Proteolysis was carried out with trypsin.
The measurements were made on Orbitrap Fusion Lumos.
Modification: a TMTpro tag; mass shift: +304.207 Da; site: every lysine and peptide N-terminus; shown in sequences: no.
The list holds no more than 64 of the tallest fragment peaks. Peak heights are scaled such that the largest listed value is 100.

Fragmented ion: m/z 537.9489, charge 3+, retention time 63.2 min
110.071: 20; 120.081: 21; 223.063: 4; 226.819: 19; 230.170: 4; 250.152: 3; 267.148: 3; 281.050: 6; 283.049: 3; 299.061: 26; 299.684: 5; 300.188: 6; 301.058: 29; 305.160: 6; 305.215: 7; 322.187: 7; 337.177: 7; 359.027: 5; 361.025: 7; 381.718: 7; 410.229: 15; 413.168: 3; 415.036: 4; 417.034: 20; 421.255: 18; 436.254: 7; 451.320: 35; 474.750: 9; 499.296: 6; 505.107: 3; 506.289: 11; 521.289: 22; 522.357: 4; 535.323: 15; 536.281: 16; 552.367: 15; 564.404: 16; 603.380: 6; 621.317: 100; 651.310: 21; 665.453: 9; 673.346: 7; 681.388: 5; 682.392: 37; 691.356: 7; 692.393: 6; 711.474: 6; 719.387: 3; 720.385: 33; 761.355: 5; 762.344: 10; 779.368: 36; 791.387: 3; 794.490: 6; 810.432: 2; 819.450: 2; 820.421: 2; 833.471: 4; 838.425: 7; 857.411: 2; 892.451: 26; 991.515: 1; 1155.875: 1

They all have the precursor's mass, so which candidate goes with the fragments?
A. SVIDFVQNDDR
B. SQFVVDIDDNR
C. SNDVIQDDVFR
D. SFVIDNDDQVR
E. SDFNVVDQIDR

SNDVIQDDVFR (C). b and y ions with a match: 0 for A, 0 for B, 11 for C, 0 for D and 0 for E.

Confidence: very high, 99%
Matched peaks:
| m/z | ion |
|---|---|
| 120.081 | imm F |
| 305.160 | y2-NH3 |
| 305.215 | tag ion |
| 322.187 | y2 |
| 421.255 | y3 |
| 506.289 | b2 |
| 536.281 | y4 |
| 621.317 | b3 |
| 651.310 | y5 |
| 692.393 | a4 |
| 720.385 | b4 |
| 761.355 | y6-H2O |
| 762.344 | y6-NH3 |
| 779.368 | y6 |
| 833.471 | b5 |
| 892.451 | y7 |
| 991.515 | y8 |
Probably co-isolated: MVFHEITK (3+), giving y1 451.320, b2 535.323, y2 552.367, y3 665.453, b3 682.392, y4 794.490, b4 819.450